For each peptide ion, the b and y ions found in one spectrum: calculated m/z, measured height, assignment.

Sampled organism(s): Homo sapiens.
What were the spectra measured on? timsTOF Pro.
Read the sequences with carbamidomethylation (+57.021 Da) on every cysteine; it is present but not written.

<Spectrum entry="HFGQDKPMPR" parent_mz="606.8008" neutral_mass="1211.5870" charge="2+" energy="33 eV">
<ms2>
  <Peak m_z="285.135" i="51" annotation="b(2)"/>
  <Peak m_z="500.265" i="64" annotation="y(4)"/>
  <Peak m_z="628.360" i="56" annotation="y(5)"/>
  <Peak m_z="743.387" i="35" annotation="y(6)"/>
  <Peak m_z="928.467" i="19" annotation="y(8)"/>
  <Peak m_z="1038.483" i="39" annotation="b(9)"/>
  <Peak m_z="1075.535" i="100" annotation="y(9)"/>
</ms2>
</Spectrum>

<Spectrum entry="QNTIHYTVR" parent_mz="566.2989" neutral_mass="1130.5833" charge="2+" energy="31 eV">
<ms2>
  <Peak m_z="375.235" i="100" annotation="y(3)"/>
  <Peak m_z="538.298" i="83" annotation="y(4)"/>
  <Peak m_z="594.299" i="70" annotation="b(5)"/>
  <Peak m_z="675.357" i="93" annotation="y(5)"/>
  <Peak m_z="788.441" i="96" annotation="y(6)"/>
  <Peak m_z="889.489" i="52" annotation="y(7)"/>
  <Peak m_z="1003.532" i="76" annotation="y(8)"/>
</ms2>
</Spectrum>

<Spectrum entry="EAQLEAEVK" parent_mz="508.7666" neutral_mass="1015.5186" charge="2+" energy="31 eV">
<ms2>
  <Peak m_z="246.181" i="66" annotation="y(2)"/>
  <Peak m_z="375.224" i="100" annotation="y(3)"/>
  <Peak m_z="446.261" i="66" annotation="y(4)"/>
  <Peak m_z="575.304" i="34" annotation="y(5)"/>
  <Peak m_z="688.388" i="99" annotation="y(6)"/>
  <Peak m_z="816.446" i="66" annotation="y(7)"/>
  <Peak m_z="887.483" i="47" annotation="y(8)"/>
</ms2>
</Spectrum>

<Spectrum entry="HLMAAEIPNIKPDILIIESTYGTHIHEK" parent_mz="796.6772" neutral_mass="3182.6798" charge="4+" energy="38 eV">
<ms2>
  <Peak m_z="382.191" i="59" annotation="b(3)"/>
  <Peak m_z="413.214" i="53" annotation="y(3)"/>
  <Peak m_z="453.228" i="57" annotation="b(4)"/>
  <Peak m_z="524.265" i="47" annotation="b(5)"/>
  <Peak m_z="526.298" i="25" annotation="y(4)"/>
  <Peak m_z="545.789" i="58" annotation="b(10)^2+"/>
  <Peak m_z="651.310" i="18" annotation="y(11)^2+"/>
  <Peak m_z="653.308" i="45" annotation="b(6)"/>
  <Peak m_z="663.357" i="43" annotation="y(5)"/>
  <Peak m_z="715.877" i="64" annotation="b(13)^2+"/>
  <Peak m_z="764.405" i="36" annotation="y(6)"/>
  <Peak m_z="766.392" i="48" annotation="b(7)"/>
  <Peak m_z="820.936" i="43" annotation="y(14)^2+"/>
  <Peak m_z="821.426" i="58" annotation="y(7)"/>
  <Peak m_z="828.961" i="58" annotation="b(15)^2+"/>
  <Peak m_z="885.503" i="49" annotation="b(16)^2+"/>
  <Peak m_z="977.487" i="53" annotation="b(9)"/>
  <Peak m_z="983.518" i="58" annotation="y(17)^2+"/>
  <Peak m_z="984.490" i="38" annotation="y(8)"/>
  <Peak m_z="1085.537" i="100" annotation="y(9)"/>
  <Peak m_z="1090.571" i="28" annotation="b(10)"/>
  <Peak m_z="1172.569" i="14" annotation="y(10)"/>
  <Peak m_z="1209.655" i="35" annotation="y(21)^2+"/>
  <Peak m_z="1210.648" i="99" annotation="b(22)^2+"/>
  <Peak m_z="1218.666" i="6" annotation="b(11)"/>
  <Peak m_z="1301.612" i="52" annotation="y(11)"/>
</ms2>
</Spectrum>

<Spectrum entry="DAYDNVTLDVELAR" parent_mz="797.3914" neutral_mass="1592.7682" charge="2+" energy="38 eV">
<ms2>
  <Peak m_z="359.240" i="31" annotation="y(3)"/>
  <Peak m_z="488.283" i="21" annotation="y(4)"/>
  <Peak m_z="579.205" i="33" annotation="b(5)"/>
  <Peak m_z="587.351" i="52" annotation="y(5)"/>
  <Peak m_z="678.273" i="30" annotation="b(6)"/>
  <Peak m_z="702.378" i="38" annotation="y(6)"/>
  <Peak m_z="815.462" i="7" annotation="y(7)"/>
  <Peak m_z="916.510" i="100" annotation="y(8)"/>
  <Peak m_z="1015.578" i="29" annotation="y(9)"/>
  <Peak m_z="1129.621" i="31" annotation="y(10)"/>
  <Peak m_z="1244.648" i="30" annotation="y(11)"/>
</ms2>
</Spectrum>